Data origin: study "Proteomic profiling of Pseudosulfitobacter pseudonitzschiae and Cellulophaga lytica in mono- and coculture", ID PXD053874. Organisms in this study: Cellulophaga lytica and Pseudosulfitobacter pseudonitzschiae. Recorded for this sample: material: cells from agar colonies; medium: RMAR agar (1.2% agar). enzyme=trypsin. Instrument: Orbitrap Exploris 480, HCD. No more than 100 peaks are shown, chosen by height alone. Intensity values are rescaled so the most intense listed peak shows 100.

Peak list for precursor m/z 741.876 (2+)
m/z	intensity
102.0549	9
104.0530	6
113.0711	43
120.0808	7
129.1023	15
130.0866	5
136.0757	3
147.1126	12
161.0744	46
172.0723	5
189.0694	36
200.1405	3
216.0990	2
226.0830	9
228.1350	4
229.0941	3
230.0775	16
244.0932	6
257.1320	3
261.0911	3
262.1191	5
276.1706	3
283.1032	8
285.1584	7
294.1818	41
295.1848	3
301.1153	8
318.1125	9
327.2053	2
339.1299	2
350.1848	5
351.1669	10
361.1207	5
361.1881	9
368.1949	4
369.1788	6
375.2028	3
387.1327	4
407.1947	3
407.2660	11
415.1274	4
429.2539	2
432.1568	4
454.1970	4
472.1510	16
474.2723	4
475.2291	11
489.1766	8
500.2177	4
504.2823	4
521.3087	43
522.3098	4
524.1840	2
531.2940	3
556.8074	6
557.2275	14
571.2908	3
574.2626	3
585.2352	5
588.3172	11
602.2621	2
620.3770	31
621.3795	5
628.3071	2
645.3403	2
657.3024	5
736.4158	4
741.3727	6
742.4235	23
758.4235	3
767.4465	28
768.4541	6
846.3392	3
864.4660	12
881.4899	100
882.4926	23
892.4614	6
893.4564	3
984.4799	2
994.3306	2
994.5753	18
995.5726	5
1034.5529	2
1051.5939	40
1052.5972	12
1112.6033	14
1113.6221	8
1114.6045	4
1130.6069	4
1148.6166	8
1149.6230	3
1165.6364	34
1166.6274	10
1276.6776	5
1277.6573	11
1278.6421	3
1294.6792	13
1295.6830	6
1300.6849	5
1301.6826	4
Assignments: 147.11 y1 +K; 294.18 y2 +F; 407.27 y3 +I; 521.31 y4 +N; 620.38 y5 +V; 767.45 y6 +F; 881.49 y7 +N; 994.58 y8 +I; 1051.59 y9 +G; 1165.64 y10 +N; 1294.68 y11 +E; 189.07 b2 +GM; 318.11 b3 +E; 432.16 b4 +N; 489.18 b5 +G; 602.26 b6 +I; 129.10 y1-18; 130.09 y1-17; 276.17 y2-18; 504.28 y4-17; 864.47 y7-17; 1148.62 y10-17; 1276.68 y11-18; 1277.66 y11-17; 415.13 b4-17; 472.15 b5-17; 585.24 b6-17; 846.34 b8-17; 161.07 a2; 574.26 a6; 172.07 int NG; 200.14 int IN-28; 216.10 int EN-28; 226.08 int EN-18; 228.14 int IN; 244.09 int EN; 261.09 int ME; 262.12 int NF; 283.10 int ENG-18; 285.16 int NGI; 301.12 int ENG; 327.21 int VNI; 361.19 int NFV; 375.20 int INF; 474.27 int INFV; 475.23 int NFVN; 102.05 imm(E); 104.05 imm(M); 120.08 imm(F); 295.18 y2 isotope; 522.31 y4 isotope; 621.38 y5 isotope; 768.45 y6 isotope; 882.49 y7 isotope; 995.57 y8 isotope; 1052.60 y9 isotope; 1149.62 y10-17 isotope; 1295.68 y11 isotope
Candidate sequences:
1. GMENGINFVNIFK (confidence 99%)
Modifications: none
Molecular formula: C67H103N17O19S
Monoisotopic mass: 1481.7337 Da
Share of listed intensity explained: 74%
Cleavages seen: 11 of 12
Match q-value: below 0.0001
From protein: Uncharacterized protein (Celly_0607, F0RAP9)
Precursor neutral mass: 1481.737 Da
Stretches of unproven order: G1-M2
Probably mixed in: DNMYIADVSTPAQMFHILR (3+, m/z 741.36): 230.08 b2; 361.12 b3; 524.18 b4; 1112.60 y9; 1300.68 y11